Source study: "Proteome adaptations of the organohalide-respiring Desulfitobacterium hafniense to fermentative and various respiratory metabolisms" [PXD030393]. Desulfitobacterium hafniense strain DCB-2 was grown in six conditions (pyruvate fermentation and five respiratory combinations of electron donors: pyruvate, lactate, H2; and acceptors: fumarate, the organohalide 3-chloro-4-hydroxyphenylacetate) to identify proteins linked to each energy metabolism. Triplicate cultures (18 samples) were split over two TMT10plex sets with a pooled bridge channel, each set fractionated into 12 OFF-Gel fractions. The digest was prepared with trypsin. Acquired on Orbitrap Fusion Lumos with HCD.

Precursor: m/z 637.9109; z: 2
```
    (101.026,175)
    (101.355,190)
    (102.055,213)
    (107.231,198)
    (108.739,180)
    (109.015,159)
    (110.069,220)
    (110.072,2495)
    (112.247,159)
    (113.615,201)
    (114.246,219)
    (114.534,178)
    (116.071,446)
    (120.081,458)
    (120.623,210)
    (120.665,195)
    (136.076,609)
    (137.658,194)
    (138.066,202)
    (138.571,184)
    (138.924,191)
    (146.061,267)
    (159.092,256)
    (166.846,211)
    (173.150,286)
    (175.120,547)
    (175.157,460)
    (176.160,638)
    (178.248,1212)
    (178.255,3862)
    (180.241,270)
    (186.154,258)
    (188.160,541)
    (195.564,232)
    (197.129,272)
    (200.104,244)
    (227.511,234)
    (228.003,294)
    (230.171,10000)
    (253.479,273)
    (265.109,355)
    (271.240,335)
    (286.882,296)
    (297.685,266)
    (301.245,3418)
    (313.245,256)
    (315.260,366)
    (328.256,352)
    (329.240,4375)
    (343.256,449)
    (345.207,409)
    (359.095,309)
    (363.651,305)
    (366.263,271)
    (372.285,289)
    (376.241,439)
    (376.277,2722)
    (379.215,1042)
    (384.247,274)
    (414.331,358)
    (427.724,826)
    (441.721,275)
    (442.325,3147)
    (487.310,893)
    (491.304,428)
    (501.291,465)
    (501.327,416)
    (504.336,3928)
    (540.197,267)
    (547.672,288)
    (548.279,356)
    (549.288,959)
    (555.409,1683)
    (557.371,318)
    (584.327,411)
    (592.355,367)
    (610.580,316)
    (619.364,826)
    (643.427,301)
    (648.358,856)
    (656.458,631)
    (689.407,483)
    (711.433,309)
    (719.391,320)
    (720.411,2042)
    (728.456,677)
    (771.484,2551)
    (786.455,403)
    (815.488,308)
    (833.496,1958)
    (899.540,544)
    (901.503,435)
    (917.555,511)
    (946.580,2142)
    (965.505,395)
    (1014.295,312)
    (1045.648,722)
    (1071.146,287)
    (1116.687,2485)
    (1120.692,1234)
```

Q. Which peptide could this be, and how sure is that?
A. [+229.1629]-VILTDQK[+229.1629]
Est. probability: 99%

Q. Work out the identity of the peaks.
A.
  230.171 whole tag
  301.245 a1
  329.240 b1
  376.277 y1
  414.331 a2
  442.325 b2
  487.310 y2-NH3
  504.336 y2
  555.409 b3
  619.364 y3
  656.458 b4
  720.411 y4
  771.484 b5
  815.488 y5-H2O
  833.496 y5
  899.540 b6
  946.580 y6

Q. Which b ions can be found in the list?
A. b1, b2, b3, b4, b5 and b6.

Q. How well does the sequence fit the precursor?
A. The theoretical m/z is 637.9078, which gives an error of +4.8 ppm.

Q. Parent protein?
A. UDP-N-acetylmuramoylalanine--D-glutamate ligase (murD, B8FT58), residues 31 to 37.

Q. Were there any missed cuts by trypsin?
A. Missed cleavages: none.